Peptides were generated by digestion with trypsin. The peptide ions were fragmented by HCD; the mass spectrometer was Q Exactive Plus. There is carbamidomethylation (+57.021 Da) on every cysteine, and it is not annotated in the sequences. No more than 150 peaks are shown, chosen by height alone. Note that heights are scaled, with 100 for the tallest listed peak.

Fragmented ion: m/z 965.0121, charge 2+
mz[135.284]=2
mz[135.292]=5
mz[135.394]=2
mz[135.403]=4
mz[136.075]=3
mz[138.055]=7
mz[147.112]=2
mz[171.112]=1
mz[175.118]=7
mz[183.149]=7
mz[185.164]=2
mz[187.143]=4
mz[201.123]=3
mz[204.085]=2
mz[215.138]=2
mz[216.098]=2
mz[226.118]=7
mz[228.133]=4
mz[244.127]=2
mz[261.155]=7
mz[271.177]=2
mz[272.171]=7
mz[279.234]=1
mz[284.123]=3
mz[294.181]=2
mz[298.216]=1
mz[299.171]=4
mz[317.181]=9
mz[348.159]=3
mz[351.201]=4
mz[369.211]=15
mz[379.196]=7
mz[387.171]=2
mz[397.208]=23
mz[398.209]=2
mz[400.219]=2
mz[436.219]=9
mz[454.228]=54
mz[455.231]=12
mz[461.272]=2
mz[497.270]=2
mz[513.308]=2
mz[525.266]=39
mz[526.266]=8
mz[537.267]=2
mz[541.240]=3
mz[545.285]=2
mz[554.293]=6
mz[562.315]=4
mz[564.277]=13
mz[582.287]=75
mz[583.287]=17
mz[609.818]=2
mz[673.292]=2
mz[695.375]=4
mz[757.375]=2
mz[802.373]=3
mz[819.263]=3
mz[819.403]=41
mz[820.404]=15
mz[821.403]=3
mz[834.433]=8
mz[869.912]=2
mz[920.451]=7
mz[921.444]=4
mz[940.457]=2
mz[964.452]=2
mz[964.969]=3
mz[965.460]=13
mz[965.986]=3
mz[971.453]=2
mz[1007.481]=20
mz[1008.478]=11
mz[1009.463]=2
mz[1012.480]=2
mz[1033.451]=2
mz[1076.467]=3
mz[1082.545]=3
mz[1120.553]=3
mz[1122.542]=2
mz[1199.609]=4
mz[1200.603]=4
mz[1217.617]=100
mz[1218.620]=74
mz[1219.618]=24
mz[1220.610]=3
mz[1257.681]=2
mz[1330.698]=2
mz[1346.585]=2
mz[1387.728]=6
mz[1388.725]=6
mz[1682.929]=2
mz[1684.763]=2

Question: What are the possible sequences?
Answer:
  QATLGAGLPISTPCTTVNK [confident]

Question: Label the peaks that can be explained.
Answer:
m/z 147.112: y1
m/z 171.112: int LG
m/z 187.143: int TL-CO
m/z 201.123: int IS
m/z 215.138: int TL
m/z 244.127: y2-NH3
m/z 261.155: y2
m/z 284.123: b3-NH3
m/z 299.171: int LGAG
m/z 397.208: b4-NH3
m/z 398.209: b4-NH3 isotope
m/z 454.228: b5-NH3
m/z 455.231: b5-NH3 isotope
m/z 461.272: y4
m/z 525.266: b6-NH3
m/z 526.266: b6-NH3 isotope
m/z 545.285: y5-NH3
m/z 562.315: y5
m/z 582.287: b7-NH3
m/z 583.287: b7-NH3 isotope
m/z 673.292: int PCTTVN
m/z 695.375: b8-NH3
m/z 802.373: y7-NH3
m/z 819.403: y7
m/z 820.404: y7 isotope
m/z 821.403: y7 2nd isotope
m/z 920.451: y8
m/z 1007.481: y9
m/z 1008.478: y9 isotope
m/z 1120.553: y10
m/z 1199.609: y11-H2O
m/z 1200.603: y11-NH3
m/z 1217.617: y11
m/z 1218.620: y11 isotope
m/z 1219.618: y11 2nd isotope
m/z 1330.698: y12
m/z 1387.728: y13
m/z 1388.725: y13 isotope

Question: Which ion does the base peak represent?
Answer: For m/z 1217.617, the assignment is y11: the last 11 residues (PISTPCTTVNK), charge 1+.

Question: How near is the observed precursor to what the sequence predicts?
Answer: Calc. m/z 965.0091, error +3.1 ppm.